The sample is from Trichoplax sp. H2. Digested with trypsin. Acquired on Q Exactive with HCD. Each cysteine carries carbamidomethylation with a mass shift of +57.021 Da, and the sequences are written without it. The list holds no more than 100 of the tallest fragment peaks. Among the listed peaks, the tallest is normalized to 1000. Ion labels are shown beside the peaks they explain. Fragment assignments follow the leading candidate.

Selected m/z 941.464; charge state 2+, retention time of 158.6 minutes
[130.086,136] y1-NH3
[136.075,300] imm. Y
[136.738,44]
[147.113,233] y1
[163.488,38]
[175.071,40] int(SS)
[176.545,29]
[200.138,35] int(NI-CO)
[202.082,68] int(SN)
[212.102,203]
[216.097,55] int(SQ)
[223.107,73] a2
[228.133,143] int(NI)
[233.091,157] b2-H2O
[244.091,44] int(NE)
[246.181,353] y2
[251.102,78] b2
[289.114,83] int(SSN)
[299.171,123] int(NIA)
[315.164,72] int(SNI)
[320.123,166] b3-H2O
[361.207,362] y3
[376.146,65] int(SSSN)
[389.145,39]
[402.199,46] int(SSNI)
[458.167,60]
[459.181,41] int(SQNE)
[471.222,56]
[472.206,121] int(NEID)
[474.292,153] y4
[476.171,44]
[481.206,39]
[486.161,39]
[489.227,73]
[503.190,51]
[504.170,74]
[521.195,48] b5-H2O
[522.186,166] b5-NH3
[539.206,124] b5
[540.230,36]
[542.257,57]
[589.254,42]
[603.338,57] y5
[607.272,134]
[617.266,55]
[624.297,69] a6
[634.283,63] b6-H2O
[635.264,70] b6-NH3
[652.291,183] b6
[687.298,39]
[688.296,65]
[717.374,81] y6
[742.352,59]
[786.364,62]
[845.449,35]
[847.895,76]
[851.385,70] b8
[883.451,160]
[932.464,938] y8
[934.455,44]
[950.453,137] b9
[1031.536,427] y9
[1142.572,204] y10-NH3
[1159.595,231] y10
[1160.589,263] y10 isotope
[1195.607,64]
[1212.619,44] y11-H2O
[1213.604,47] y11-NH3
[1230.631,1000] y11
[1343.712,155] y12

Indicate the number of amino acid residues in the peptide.
Residues: 17.

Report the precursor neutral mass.
With 1.00728 as the proton mass, (m/z − 1.00728) × 2 = 1880.913 Da.

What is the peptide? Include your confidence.
1. YSSSNIAQVSQNEIDVK (confidence 0.99)

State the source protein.
HP domain-containing protein (TRIADDRAFT_29447, B3S5C6, Trichoplax adhaerens), residues 352 to 368.

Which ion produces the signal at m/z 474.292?
The ion at m/z 474.292 is y4, corresponding to the last 4 residues (IDVK), charge 1+.

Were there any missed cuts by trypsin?
No, none.